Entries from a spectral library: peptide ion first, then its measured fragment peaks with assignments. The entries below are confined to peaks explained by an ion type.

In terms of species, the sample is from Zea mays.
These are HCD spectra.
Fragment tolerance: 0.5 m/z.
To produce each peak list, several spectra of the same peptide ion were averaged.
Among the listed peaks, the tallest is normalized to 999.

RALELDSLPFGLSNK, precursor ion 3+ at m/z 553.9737
130.14:69 (y1-NH3)
147.12:91 (y1)
244.14:62 (y2-NH3)
261.21:76 (y2)
341.28:65 (b3)
348.26:149 (y3)
381.89:397 (y7 2+)
461.34:65 (y4)
470.38:283 (b4)
518.37:326 (y5)
583.44:142 (b5)
665.47:300 (y6)
666.51:79 (y6 isotope)
698.50:578 (b6)
699.50:116 (b6 isotope)
757.54:131 (b14 2+)
762.51:999 (y7)
763.51:204 (y7 isotope)
767.50:630 (b7-H2O)
768.46:176 (b7-H2O isotope)
785.50:808 (b7)
786.50:204 (b7 isotope)
880.62:95 (b8-H2O)
898.58:320 (b8)
899.59:83 (b8 isotope)
Confidence: 99%